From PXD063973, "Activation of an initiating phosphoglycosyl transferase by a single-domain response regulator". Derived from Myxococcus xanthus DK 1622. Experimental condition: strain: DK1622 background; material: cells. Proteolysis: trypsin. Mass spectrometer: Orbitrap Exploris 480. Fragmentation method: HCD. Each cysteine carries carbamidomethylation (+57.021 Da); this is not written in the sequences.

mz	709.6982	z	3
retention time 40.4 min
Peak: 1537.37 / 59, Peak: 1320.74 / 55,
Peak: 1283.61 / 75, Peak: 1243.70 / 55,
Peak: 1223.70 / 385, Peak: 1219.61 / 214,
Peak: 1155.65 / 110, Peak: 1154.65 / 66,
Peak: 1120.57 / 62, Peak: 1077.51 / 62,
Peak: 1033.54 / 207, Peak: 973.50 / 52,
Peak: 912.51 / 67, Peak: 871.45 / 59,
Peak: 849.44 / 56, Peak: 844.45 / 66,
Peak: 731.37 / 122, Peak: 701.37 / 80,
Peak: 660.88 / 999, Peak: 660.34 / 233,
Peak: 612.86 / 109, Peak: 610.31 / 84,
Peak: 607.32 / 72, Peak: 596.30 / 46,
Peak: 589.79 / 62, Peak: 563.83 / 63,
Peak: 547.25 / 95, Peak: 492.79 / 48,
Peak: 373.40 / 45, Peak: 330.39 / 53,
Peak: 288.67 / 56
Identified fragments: 547.25 y5 | 660.34 y6 +L | 731.37 y7 +A | 844.45 y8 +I | 973.50 y9 +E | 1120.57 y10 +F | 610.31 y11 2+ +V | 1283.61 b13
Hits:
1. GTPAPAGVEQVFEIALDGAER (prob. 90%)
Calculated monoisotopic mass: 2126.0644 Da | Precursor error: +3.9 ppm | Backbone bonds with an ion: 7 of 20 | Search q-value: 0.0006 | Neutral mass: 2126.073 Da | Order taken from the database: G1-Q10, D17-R21